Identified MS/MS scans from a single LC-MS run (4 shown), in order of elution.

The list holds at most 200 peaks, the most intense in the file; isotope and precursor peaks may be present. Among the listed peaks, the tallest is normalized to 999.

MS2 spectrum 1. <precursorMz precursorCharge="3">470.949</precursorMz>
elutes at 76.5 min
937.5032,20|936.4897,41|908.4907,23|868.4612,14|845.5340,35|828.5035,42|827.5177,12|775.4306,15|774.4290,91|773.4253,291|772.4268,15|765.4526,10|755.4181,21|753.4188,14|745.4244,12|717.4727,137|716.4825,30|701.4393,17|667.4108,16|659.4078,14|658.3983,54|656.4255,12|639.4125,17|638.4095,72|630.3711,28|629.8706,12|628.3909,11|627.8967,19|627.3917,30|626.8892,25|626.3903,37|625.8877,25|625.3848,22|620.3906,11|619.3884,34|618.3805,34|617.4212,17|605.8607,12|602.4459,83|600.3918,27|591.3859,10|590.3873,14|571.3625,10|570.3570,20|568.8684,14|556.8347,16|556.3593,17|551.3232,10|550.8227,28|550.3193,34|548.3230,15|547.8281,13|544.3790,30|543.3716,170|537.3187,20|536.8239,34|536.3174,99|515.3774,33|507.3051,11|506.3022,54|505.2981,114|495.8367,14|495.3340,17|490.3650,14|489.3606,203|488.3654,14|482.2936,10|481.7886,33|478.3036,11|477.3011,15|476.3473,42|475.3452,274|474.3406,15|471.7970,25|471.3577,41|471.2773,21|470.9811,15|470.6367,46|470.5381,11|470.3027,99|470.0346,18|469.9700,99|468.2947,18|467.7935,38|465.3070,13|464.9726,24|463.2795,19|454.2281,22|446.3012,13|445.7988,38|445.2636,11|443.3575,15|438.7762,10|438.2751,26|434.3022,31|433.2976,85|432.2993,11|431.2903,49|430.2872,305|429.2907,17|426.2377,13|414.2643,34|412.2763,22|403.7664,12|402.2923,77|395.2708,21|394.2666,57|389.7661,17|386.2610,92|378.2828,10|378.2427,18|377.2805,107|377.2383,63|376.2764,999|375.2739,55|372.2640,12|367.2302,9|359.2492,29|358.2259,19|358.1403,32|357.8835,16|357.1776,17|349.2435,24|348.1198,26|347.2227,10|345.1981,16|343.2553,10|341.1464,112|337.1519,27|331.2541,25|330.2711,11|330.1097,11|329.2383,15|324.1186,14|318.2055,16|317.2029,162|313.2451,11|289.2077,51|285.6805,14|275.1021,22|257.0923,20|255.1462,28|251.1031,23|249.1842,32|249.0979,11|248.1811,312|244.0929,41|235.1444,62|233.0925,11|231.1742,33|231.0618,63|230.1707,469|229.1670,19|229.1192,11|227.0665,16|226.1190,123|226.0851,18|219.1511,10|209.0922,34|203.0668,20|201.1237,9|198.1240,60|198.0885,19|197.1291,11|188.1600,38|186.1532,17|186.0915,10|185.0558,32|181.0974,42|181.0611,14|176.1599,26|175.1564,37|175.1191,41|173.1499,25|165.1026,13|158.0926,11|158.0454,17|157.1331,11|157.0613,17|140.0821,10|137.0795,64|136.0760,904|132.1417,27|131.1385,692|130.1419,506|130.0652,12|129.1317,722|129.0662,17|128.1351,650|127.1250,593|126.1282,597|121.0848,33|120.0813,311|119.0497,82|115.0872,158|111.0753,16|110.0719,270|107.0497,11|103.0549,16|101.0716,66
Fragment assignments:
y(1)+ +K(+229.16)	376.28
y(2)+ +V	475.35
y(3)+ +Y	638.41
y(5)+ +N(+0.98)D	868.46
b(1)+ +(+229.16)-S	317.20
b(2)+ +L	430.29
b(3)+ +I	543.37
b(4)+ +N(+0.98)	658.40
b(5)+ +D	773.43
b(6)+ +Y	936.49
y(1)-NH3+	359.25
b(2)-H2O+	412.28
b(5)-H2O+	755.42
a(1)+	289.21
a(2)+	402.29
a(3)+	515.38
a(6)+	908.49
IN(+0.98)-CO internal	201.12
N(+0.98)D-CO internal	203.07
IN(+0.98) internal	229.12
N(+0.98)D internal	231.06
immonium Y	136.08
tag ion	230.17
reporter	126.13
reporter	127.13
reporter	128.14
reporter	129.13
reporter	130.14
reporter	131.14
reporter M+1	132.14
immonium Y M+1	137.08
tag ion M+1	231.17
b(1)+ M+1	318.21
y(1)+ M+1	377.28
y(1)+ M+2	378.28
b(2)+ M+1	431.29
y(2)+ M+1	476.35
b(3)+ M+1	544.38
y(3)+ M+1	639.41
b(4)+ M+1	659.41
b(5)+ M+1	774.43
b(5)+ M+2	775.43
Potential peptides:
1) (+229.16)-SLIN(+0.98)DYVK(+229.16) - near certain, 99%
Formula: C59[13C]8H109N11[15N]2O19
Calculated mass: 1409.8172 Da
Share of listed intensity explained: 60%
Cleavages seen: 7 of 7
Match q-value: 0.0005

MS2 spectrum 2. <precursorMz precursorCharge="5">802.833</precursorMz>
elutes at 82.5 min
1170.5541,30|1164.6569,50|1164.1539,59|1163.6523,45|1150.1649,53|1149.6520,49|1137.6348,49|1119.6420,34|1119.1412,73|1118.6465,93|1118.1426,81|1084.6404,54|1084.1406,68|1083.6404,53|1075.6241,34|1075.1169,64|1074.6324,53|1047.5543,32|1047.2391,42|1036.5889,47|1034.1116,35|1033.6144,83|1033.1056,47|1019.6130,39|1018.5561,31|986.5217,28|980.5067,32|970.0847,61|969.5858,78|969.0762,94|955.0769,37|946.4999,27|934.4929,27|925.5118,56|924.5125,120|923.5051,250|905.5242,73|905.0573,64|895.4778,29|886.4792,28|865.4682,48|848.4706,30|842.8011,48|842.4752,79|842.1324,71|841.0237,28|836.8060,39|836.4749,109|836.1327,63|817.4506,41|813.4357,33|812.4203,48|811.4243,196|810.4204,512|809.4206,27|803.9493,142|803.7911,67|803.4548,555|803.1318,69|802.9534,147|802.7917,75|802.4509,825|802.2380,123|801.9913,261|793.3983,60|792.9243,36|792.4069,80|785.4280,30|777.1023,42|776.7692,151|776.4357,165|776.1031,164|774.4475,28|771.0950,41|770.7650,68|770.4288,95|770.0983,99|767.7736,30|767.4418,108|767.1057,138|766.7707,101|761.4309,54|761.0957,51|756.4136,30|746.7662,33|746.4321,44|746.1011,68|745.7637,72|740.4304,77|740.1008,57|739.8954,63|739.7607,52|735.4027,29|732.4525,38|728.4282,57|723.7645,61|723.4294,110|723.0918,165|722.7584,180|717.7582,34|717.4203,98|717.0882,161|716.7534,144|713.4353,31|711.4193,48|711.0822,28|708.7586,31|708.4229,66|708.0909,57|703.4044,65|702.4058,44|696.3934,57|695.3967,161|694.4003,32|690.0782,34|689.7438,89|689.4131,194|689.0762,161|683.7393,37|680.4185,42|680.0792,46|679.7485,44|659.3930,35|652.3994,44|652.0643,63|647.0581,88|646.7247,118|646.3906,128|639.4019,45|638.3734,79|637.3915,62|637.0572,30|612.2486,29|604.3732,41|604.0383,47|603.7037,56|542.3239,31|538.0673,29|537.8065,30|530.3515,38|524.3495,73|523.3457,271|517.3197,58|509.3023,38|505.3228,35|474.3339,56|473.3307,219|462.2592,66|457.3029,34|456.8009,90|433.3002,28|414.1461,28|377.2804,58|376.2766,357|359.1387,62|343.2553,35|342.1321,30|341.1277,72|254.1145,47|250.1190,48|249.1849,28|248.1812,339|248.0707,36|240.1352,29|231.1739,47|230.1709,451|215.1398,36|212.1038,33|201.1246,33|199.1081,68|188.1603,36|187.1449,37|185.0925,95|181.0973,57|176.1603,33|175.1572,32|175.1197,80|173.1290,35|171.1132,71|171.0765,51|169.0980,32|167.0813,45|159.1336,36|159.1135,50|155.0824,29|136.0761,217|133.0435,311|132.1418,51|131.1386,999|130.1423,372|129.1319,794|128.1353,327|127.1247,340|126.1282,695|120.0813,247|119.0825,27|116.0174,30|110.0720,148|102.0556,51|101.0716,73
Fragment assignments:
y(1)+ +K(+229.16)	376.28
y(2)+ +F	523.35
y(3)+ +D	638.37
y(4)+ +G	695.40
y(5)+ +N(+0.98)	810.42
y(6)+ +L	923.51
y(6)++	462.26
y(7)+ +L	1036.59
y(8)+ +T	1137.63
b(11)++	841.02
b(12)++ +Q	905.06
b(12)+++	603.70
b(13)++ +Q	969.08
b(13)+++	646.39
b(14)++ +Q	1033.11
b(14)+++	689.08
b(15)++ +T	1083.64
b(15)+++	722.76
b(16)++ +C(+57.02)	1163.65
b(16)+++	776.10
b(18)+++ +PT	842.13
b(19)+++ +C(+57.02)	895.48
y(5)-H2O+	792.41
y(5)-NH3+	793.40
b(15)-H2O++	1074.63
b(15)-NH3++	1075.12
PT-CO internal	171.11
TV-CO internal	173.13
PT-H2O internal	181.10
TL-CO internal	187.14
PT internal	199.11
TV internal	201.12
TL internal	215.14
C(+57.02)S internal	248.07
TC(+57.02)P-H2O internal	341.13
TC(+57.02)P internal	359.14
immonium Q	101.07
immonium H	110.07
immonium F	120.08
immonium C(cam)	133.04
tag ion	230.17
reporter	126.13
reporter	127.12
reporter	128.14
reporter	129.13
reporter	130.14
reporter	131.14
reporter M+1	132.14
tag ion M+1	231.17
TC(+57.02)P-H2O internal M+1	342.13
y(1)+ M+1	377.28
y(2)+ M+1	524.35
b(12)+++ M+1	604.04
b(12)+++ M+2	604.37
b(13)+++ M+1	646.72
b(13)+++ M+2	647.06
b(14)+++ M+1	689.41
b(14)+++ M+2	689.74
b(14)+++ M+3	690.08
b(15)+++ M+1	723.09
b(15)+++ M+2	723.43
b(15)+++ M+3	723.76
b(16)+++ M+1	776.44
b(16)+++ M+2	776.77
b(16)+++ M+3	777.10
y(5)+ M+1	811.42
y(5)+ M+2	812.42
y(6)+ M+1	924.51
y(6)+ M+2	925.51
b(13)++ M+1	969.59
b(13)++ M+2	970.08
b(14)++ M+1	1033.61
b(14)++ M+2	1034.11
b(15)-NH3++ M+1	1075.62
b(15)++ M+1	1084.14
b(15)++ M+2	1084.64
b(16)++ M+1	1164.15
b(16)++ M+2	1164.66
Potential peptides:
1) (+229.16)-K(+229.16)GHVLFRPTVSQQQTC(+57.02)PTC(+57.02)STTLLN(+0.98)GDFK(+229.16) isolated at M+1 - very likely, 85%
Formula: C167[13C]12H289N44[15N]3O52S2
Calculated mass: 4008.1170 Da
Share of listed intensity explained: 56%
Cleavages seen: 16 of 28

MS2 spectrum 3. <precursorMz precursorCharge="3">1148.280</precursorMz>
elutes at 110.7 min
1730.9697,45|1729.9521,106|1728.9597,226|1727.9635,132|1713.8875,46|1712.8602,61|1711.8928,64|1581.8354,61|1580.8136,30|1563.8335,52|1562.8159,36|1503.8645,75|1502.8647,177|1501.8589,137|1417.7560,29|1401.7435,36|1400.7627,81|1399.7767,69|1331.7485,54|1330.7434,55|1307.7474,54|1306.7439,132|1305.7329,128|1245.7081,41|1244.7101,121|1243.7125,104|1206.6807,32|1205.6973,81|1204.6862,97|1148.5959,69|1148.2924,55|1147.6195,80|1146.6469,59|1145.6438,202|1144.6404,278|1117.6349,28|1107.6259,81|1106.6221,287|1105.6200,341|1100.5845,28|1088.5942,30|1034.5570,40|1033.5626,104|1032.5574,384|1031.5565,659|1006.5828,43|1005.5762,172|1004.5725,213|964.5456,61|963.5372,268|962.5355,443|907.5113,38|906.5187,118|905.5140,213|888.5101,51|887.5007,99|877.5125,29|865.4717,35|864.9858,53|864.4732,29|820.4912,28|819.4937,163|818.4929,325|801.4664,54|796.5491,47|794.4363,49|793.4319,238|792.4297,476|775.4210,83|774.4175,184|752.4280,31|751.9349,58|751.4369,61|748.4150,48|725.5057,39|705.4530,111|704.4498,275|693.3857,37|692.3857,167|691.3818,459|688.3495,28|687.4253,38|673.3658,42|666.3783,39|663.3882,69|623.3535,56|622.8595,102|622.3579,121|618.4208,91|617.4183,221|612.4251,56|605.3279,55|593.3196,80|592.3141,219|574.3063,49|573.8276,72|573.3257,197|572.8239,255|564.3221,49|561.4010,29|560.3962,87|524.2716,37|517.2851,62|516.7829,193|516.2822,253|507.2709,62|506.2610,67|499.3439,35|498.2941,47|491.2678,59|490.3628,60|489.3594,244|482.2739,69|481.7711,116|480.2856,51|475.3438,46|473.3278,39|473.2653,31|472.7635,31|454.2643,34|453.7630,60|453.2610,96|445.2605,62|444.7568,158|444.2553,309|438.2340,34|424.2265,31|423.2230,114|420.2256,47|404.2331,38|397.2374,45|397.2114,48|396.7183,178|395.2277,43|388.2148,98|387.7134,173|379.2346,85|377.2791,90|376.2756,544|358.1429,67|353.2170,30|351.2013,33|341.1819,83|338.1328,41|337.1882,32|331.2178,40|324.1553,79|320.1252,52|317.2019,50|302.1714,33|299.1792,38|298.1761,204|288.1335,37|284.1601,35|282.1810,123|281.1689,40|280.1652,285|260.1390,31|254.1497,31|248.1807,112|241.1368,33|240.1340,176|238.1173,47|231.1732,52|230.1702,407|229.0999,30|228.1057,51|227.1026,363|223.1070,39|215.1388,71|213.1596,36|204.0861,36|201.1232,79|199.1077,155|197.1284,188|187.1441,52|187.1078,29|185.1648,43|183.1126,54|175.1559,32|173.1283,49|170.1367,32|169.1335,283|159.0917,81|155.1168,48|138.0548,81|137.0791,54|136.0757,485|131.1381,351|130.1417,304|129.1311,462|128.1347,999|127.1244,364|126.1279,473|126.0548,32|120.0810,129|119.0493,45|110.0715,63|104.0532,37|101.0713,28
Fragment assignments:
y(1)+ +K(+229.16)	376.28
y(2)+ +L	489.36
y(3)+ +A	560.40
y(4)+ +G	617.42
y(5)+ +S	704.45
y(7)+ +WN	1004.57
y(8)+ +T	1105.62
y(9)+ +V	1204.69
y(10)+ +T	1305.73
y(12)+ +PV	1501.86
y(12)++	751.44
y(14)+ +PE	1727.96
y(14)++	864.47
b(1)+ +(+229.16)-S	317.20
b(2)+ +S	404.23
y(5)-NH3+	687.43
y(6)-NH3+	801.47
y(8)-NH3+	1088.59
PVT-H2O internal	280.17
TVT-H2O internal	284.16
PVT internal	298.18
TVT internal	302.17
SSY-H2O internal	320.13
PEP internal	324.16
SSY internal	338.13
MPE internal	358.14
PEPV internal	423.22
PVTVT internal	498.29
PEPVT internal	524.27
immonium M	104.05
immonium Y	136.08
immonium W	159.09
tag ion	230.17
reporter	126.13
reporter	127.12
reporter	128.13
reporter	129.13
reporter	130.14
reporter	131.14
immonium Y M+1	137.08
tag ion M+1	231.17
PVT-H2O internal M+1	281.17
PVT internal M+1	299.18
y(1)+ M+1	377.28
PEPV internal M+1	424.23
y(2)+ M+1	490.36
y(3)+ M+1	561.40
y(4)+ M+1	618.42
y(5)+ M+1	705.45
y(12)++ M+1	751.93
y(7)+ M+1	1005.58
y(7)+ M+2	1006.58
y(8)+ M+1	1106.62
y(8)+ M+2	1107.63
y(9)+ M+1	1205.70
y(10)+ M+1	1306.74
y(10)+ M+2	1307.75
y(12)+ M+1	1502.86
y(12)+ M+2	1503.86
y(14)+ M+1	1728.96
y(14)+ M+2	1729.95
y(14)+ M+3	1730.97
Potential peptides:
1) (+229.16)-SSTVTLGC(+57.02)LVSSYMPEPVTVTWNSGALK(+229.16) - very likely, 90%
Formula: C147[13C]8H250N34[15N]2O47S2
Calculated mass: 3441.7930 Da
Share of listed intensity explained: 42%
Cleavages seen: 13 of 27
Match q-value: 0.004
Specificity: one end was not made by the enzyme

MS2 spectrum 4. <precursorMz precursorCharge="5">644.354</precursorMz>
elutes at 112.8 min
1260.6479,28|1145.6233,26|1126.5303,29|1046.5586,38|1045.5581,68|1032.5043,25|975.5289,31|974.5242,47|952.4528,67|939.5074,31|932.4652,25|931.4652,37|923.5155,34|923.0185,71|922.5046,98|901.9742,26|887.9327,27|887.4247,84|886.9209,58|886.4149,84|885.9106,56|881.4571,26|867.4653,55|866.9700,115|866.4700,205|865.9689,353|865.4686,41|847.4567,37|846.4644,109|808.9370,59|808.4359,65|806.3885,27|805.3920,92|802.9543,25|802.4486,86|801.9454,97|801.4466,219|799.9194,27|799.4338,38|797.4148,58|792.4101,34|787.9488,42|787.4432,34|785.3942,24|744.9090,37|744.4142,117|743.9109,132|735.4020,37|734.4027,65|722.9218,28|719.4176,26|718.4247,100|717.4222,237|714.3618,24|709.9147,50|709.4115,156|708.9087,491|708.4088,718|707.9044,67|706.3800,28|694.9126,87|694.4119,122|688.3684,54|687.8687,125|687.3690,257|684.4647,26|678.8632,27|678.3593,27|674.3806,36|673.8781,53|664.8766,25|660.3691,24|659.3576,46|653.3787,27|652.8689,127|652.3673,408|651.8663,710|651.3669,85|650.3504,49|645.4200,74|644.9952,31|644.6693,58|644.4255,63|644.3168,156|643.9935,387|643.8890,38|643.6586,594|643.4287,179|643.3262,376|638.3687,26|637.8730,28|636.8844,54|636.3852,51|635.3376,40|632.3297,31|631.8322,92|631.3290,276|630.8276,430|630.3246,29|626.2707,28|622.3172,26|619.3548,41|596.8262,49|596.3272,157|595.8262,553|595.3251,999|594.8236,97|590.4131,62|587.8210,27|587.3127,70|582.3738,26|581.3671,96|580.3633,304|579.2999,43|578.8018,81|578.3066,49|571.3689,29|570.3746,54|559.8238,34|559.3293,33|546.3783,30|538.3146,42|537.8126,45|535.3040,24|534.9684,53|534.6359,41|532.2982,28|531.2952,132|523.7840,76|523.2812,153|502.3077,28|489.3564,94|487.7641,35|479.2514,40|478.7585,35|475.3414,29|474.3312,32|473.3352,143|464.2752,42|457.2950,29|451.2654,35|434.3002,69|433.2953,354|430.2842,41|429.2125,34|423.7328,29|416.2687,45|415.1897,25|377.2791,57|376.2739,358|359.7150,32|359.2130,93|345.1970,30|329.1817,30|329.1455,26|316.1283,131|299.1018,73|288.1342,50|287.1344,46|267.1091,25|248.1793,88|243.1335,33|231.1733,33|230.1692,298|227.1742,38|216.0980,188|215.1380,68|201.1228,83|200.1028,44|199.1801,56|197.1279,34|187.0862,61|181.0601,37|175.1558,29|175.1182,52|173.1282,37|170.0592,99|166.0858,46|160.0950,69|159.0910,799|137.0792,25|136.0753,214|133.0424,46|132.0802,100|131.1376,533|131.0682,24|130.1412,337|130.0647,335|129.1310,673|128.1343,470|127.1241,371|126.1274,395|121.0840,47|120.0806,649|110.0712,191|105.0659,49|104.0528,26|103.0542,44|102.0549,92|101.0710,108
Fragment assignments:
y(1)+ +K(+229.16)	376.27
y(2)+ +G	433.30
y(3)+ +F	580.36
y(4)+ +H	717.42
y(4)++	359.21
y(5)+ +E	846.46
y(5)++	423.73
y(6)+ +Q	974.52
y(6)++	487.76
y(7)+ +A	1045.56
y(7)++	523.28
y(8)++ +Q	587.31
y(9)+ +S	1260.65
y(9)++	630.83
y(10)++ +L	687.37
y(11)++ +L	743.91
y(12)++ +E	808.44
b(2)+ +(+229.16)-SV	416.27
b(3)+ +D	531.30
b(6)++ +GK(+229.16)E	537.81
b(7)++ +D	595.33
b(8)++ +L	651.87
b(9)++ +I	708.41
b(10)++ +W	801.45
b(11)++ +E	865.97
b(12)++ +L	922.50
y(6)-H2O++	478.76
y(6)-NH3++	479.25
y(8)-H2O++	578.31
y(8)-NH3++	578.80
y(9)-NH3++	622.32
y(10)-H2O++	678.36
y(12)-H2O++	799.43
y(12)-NH3++	799.92
LS-CO internal	173.13
LI-CO internal	199.18
QA internal	200.10
LS internal	201.12
EL-CO internal	215.14
SQ internal	216.10
LI internal	227.17
EL internal	243.13
EH internal	267.11
SQA internal	287.13
WE-CO internal	288.13
WE internal	316.13
AQE internal	329.15
LSQ internal	329.18
SQAQ internal	415.19
IWE internal	429.21
DGK(+229.16)E internal	659.36
immonium Q	101.07
immonium E	102.05
immonium H	110.07
immonium F	120.08
immonium W	159.09
tag ion	230.17
reporter	126.13
reporter	127.12
reporter	128.13
reporter	129.13
reporter	130.14
reporter	131.14
immonium F M+1	121.08
immonium W M+1	160.10
tag ion M+1	231.17
y(4)++ M+1	359.72
y(1)+ M+1	377.28
y(2)+ M+1	434.30
y(7)++ M+1	523.78
b(3)+ M+1	532.30
b(6)++ M+1	538.31
y(8)-NH3++ M+1	579.30
y(3)+ M+1	581.37
y(3)+ M+2	582.37
b(7)++ M+1	595.83
b(7)++ M+2	596.33
b(7)++ M+3	596.83
y(9)++ M+1	631.33
y(9)++ M+2	631.83
y(9)++ M+3	632.33
b(8)++ M+1	652.37
b(8)++ M+2	652.87
y(10)-H2O++ M+1	678.86
y(10)++ M+1	687.87
y(10)++ M+2	688.37
b(9)++ M+1	708.91
b(9)++ M+2	709.41
b(9)++ M+3	709.91
y(4)+ M+1	718.42
y(11)++ M+1	744.41
y(11)++ M+2	744.91
b(10)++ M+1	801.95
b(10)++ M+2	802.45
b(10)++ M+3	802.95
y(12)++ M+1	808.94
b(11)++ M+1	866.47
b(11)++ M+2	866.97
b(11)++ M+3	867.47
y(6)+ M+1	975.53
y(7)+ M+1	1046.56
Potential peptides:
1) (+229.16)-SVDGK(+229.16)EDLIWELLSQAQEHFGK(+229.16) isolated at M+1 - near certain, 99%
Formula: C137[13C]12H233N32[15N]3O43
Calculated mass: 3215.7435 Da
Share of listed intensity explained: 72%
Cleavages seen: 18 of 21
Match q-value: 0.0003

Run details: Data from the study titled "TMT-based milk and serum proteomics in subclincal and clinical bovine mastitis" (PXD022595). Organism(s): Bos taurus. Proteolysis: trypsin. Spectra were acquired on Q Exactive.